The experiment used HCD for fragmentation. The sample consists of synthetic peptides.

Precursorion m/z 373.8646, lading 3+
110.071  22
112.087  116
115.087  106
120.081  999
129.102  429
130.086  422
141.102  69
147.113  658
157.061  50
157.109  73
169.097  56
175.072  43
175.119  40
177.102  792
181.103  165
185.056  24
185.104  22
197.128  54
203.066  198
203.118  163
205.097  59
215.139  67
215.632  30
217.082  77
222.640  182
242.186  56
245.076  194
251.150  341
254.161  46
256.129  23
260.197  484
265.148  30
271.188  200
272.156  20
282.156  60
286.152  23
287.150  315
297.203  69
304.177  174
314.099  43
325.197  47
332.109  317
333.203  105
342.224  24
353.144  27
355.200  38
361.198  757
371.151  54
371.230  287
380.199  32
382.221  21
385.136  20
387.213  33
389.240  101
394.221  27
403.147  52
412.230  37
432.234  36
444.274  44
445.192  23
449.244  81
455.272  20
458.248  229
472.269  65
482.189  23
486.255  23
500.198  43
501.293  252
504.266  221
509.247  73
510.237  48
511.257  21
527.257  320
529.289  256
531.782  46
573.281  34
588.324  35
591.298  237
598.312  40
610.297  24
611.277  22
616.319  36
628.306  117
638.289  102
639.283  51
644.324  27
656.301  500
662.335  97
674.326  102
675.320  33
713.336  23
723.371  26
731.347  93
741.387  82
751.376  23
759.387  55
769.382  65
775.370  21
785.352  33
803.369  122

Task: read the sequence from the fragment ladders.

Neutral precursor mass: 1118.572 Da, from m/z 373.8646 at charge 3+.

From a start of water plus a proton (19.018), the y ions read from the C-terminal end:
y1 147.113: +128.095 = K
y2 260.197: +113.084 = L/I
y3 389.240: +129.043 = E
y4 504.266: +115.026 = D
y5 591.298: +87.032 = S
y6 662.335: +71.037 = A
y7 759.387: +97.052 = P
How far from the last y ion to MH+? 360.19 = residues left unassigned

From a start of one proton (1.007), the b ions read from the N-terminal end:
b2 205.097: +204.090 = a gap that could be F + G
b3 361.198: +156.101 = R
b4 458.248: +97.050 = P
b5 529.289: +71.041 = A
b6 616.319: +87.030 = S
b7 731.347: +115.028 = D
What is left from the last b ion to MH+ less water: 370.22 = residues left unassigned

The steps fix [gap 204.090]RPASDELK, where a mass stands for residues that they leave open. Mass does not tell L from I, so L stands for either.

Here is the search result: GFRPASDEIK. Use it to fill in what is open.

Gap 204.090 -> GF (204.090)
Its calculated mass is 1118.572 Da, and the precursor gives 1118.572.

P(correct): 0.99
Peak labels:
147.113 y1 +K
260.197 y2 +I
389.240 y3 +E
504.266 y4 +D
591.298 y5 +S
662.335 y6 +A
759.387 y7 +P
380.199 y7++
531.782 y9++ +FR
205.097 b2 +GF
361.198 b3 +R
181.103 b3++
458.248 b4 +P
529.289 b5 +A
265.148 b5++
616.319 b6 +S
731.347 b7 +D
129.102 y1-H2O
130.086 y1-NH3
242.186 y2-H2O
371.230 y3-H2O
486.255 y4-H2O
287.150 y5-H2O++
644.324 y6-H2O
449.244 y8-H2O++
598.312 b6-H2O
713.336 b7-H2O
177.102 a2
333.203 a3
501.293 a5
588.324 a6
141.102 internal-PA-CO
169.097 internal-PA
175.072 internal-SD-CO
185.056 internal-SD-H2O
203.066 internal-SD
217.082 internal-DE-CO
245.076 internal-DE
254.161 internal-RP
256.129 internal-PAS
304.177 internal-FR
314.099 internal-SDE-H2O
325.197 internal-RPA
332.109 internal-SDE
403.147 internal-ASDE
412.230 internal-RPAS
445.192 internal-SDEI
472.269 internal-FRPA
500.198 internal-PASDE
112.087 imm. R-NH3
120.081 imm. F